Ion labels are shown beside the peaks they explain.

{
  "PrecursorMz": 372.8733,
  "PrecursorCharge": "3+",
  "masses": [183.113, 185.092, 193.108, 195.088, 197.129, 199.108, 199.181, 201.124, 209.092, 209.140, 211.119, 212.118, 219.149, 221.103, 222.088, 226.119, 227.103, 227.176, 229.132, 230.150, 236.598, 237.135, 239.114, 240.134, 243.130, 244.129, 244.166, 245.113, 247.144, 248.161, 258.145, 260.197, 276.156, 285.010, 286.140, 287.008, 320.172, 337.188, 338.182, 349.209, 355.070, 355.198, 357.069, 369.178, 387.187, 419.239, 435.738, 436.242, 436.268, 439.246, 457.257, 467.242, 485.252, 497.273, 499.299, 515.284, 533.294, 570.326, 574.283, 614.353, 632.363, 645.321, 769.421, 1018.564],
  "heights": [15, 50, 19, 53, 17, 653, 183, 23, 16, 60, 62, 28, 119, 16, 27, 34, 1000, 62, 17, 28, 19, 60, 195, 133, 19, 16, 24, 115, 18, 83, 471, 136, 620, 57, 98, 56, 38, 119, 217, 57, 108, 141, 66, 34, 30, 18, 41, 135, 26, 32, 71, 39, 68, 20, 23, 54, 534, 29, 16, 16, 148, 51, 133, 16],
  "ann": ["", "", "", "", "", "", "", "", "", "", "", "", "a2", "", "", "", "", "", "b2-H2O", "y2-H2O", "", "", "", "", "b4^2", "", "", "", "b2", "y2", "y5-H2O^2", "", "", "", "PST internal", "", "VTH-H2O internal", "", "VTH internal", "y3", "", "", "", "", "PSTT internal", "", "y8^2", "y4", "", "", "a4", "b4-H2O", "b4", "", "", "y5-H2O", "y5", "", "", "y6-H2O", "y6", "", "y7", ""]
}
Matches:
#1 FVTHVPSTTK | 0.99
Mods: none
Chemical formula: C51H81N13O15
Mass error: +0.5 ppm
Cleavages seen: 7 of 9
Source protein: Sulfite reductase [NADPH] flavoprotein component (MET10, P39692)
Position in protein: 291-300
Neutral mass: 1115.598 Da

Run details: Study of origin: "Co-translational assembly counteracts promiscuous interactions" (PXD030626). The sample was prepared from Saccharomyces cerevisiae. Digestion of the proteins employed trypsin. Tandem mass spectra were obtained on Orbitrap Fusion Lumos. Fragments with a clear isotope pattern were recalculated as singly charged ions.